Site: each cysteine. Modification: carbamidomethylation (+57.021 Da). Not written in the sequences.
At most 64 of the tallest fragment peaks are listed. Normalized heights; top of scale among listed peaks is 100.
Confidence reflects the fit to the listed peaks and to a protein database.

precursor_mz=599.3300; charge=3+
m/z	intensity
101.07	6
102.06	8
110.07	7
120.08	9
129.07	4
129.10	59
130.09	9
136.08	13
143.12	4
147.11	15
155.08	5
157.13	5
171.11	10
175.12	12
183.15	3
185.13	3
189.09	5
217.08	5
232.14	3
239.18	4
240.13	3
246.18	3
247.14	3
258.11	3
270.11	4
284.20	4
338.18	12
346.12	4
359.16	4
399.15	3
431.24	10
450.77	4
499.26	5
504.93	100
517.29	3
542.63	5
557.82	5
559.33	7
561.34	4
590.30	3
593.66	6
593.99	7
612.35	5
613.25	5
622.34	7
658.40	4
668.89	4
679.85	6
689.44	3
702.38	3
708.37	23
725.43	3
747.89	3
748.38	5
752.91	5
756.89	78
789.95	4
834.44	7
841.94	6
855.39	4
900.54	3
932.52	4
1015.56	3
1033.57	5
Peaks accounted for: Imm-E 102.06, a2 143.12, b2 171.11, y1 175.12, y2 232.14, internal-PGD 270.11, b3 284.20, internal-PGDE 399.15, y5 431.24, y9++ 450.77, y15+++ 504.93, y16+++ 542.63, y11++ 557.82, y6 559.33, internal-PGDEVD 613.25, y12++ 622.34, y7 658.40, y13++ 679.85, y14++ 708.37, y15-H2O++ 747.89, y15-NH3++ 748.38, y15++ 756.89, y17++ 841.94, y9 900.54, y10 1015.56
Sequence: LGLPGDEVDNKVKGAAGR - high
Modifications: none
Molecular formula: C76H130N24O26
Species: Homo sapiens

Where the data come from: The analysed material came from Homo sapiens. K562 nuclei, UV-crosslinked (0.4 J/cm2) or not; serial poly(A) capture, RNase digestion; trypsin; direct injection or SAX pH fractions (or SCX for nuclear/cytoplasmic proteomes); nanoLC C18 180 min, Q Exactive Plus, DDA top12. Sample details: strain: K562; material: nuclear fraction; extract: total protein; method: nanoLC-MS/MS Q Exactive Plus, data-dependent. enzyme=trypsin. Fragmentation type: HCD.